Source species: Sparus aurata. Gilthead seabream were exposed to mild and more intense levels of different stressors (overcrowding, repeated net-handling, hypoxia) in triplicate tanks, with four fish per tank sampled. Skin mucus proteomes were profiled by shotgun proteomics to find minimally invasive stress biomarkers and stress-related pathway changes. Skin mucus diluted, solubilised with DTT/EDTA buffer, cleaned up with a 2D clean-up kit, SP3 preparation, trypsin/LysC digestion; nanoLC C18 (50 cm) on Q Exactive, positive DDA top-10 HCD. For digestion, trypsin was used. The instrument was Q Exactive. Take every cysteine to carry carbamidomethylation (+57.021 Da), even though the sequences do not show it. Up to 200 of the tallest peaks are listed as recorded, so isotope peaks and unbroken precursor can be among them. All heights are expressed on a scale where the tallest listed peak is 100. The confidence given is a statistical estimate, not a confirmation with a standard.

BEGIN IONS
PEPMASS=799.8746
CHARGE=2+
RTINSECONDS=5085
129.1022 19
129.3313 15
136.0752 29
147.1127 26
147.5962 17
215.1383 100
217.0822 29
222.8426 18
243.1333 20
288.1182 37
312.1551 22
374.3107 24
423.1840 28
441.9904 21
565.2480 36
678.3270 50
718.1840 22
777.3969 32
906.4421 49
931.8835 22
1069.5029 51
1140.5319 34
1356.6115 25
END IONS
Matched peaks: 147.1127 is y1, 565.2480 is y5, 678.3270 is y6, 777.3969 is y7, 906.4421 is y8, 1069.5029 is y9, 1140.5319 is y10, 1356.6115 is y12, 243.1333 is b2, 129.1022 is y1-H2O, 312.1551 is b3-H2O, 215.1383 is a2, 217.0822 is int. SE, 288.1182 is int. SEA, 136.0752 is Imm-Y
Peptide candidates:
- ELSEAYEVLSDESK [firm]
Modifications: none
Mass error: -0.8 ppm
Bonds covered: 8 of 13
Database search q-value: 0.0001
Taxon: Sparus aurata
Order taken from the database: E1-L2, S3-E4, S10-S13